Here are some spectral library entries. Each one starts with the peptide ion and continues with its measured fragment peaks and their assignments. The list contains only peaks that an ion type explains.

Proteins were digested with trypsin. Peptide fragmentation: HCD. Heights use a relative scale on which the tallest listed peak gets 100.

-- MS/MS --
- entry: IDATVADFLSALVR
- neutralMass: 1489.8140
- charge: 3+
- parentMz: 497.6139
# MZ	rel_int	assignment
120.081	82	imm. F
131.081	7	internal-SA-CO
159.077	11	internal-SA
175.119	18	y1
201.124	20	a2
229.118	18	b2
257.161	9	y2-NH3
272.160	9	a3
274.186	10	y2
383.192	13	b4-H2O
387.188	12	internal-DATV
387.272	19	y3
458.307	23	y4
545.341	100	y5
658.423	23	y6
686.335	9	b7
902.509	6	y8-H2O
ID confidence: high, 99%

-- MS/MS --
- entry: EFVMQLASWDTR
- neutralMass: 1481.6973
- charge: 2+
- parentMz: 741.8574
# MZ	rel_int	assignment
101.071	12	imm. Q
102.055	6	a1
104.053	19	imm. M
120.081	33	imm. F
175.119	22	y1
249.124	81	a2
259.108	22	b2-H2O
260.106	26	internal-MQ
276.167	100	y2
277.118	84	b2
358.176	28	b3-H2O
373.190	7	internal-MQL
376.186	37	b3
389.148	5	internal-SWD
391.194	12	y3
479.741	6	y8-H2O++
577.273	12	y4
664.306	46	y5
735.342	91	y6
848.426	84	y7
958.477	9	y8-H2O
959.459	23	y8-NH3
976.485	69	y8
1107.525	95	y9
1206.594	32	y10
ID confidence: high, 99%

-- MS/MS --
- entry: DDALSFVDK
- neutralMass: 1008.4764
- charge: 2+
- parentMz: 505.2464
# MZ	rel_int	assignment
120.081	58	imm. F
129.102	40	y1-H2O
130.086	17	y1-NH3
147.113	34	y1
173.129	23	internal-LS-CO
201.124	12	internal-LS
203.067	57	a2
207.113	21	internal-SF-CO
231.061	100	b2
235.108	27	internal-SF
262.140	65	y2
302.099	46	b3
361.208	33	y3
508.278	17	y4
595.309	81	y5
708.393	42	y6
779.433	25	y7
ID confidence: high, 99%

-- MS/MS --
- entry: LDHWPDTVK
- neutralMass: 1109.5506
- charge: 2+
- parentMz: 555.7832
# MZ	rel_int	assignment
110.071	100	imm. H
129.102	36	y1-H2O
130.086	54	y1-NH3
147.113	77	y1
159.092	10	imm. W
201.124	7	a2
246.181	13	y2
253.093	28	internal-DH
296.125	8	internal-PDT-H2O
296.151	26	internal-HW-CO
314.135	14	internal-PDT
324.146	39	internal-HW
347.229	24	y3
348.167	22	b3-H2O
366.177	95	b3
413.205	12	internal-PDTV
439.174	11	internal-DHW
441.728	36	y7++
462.256	9	y4
499.241	16	y8++
524.263	25	a4
534.245	9	b4-H2O
541.298	9	y5-H2O
546.779	6	prec-H2O++
552.257	28	b4
559.309	97	y5
727.378	9	y6-H2O
736.342	6	a6
745.388	65	y6
764.339	9	b6
847.372	10	b7-H2O
865.380	12	b7
882.448	9	y7
ID confidence: high, 99%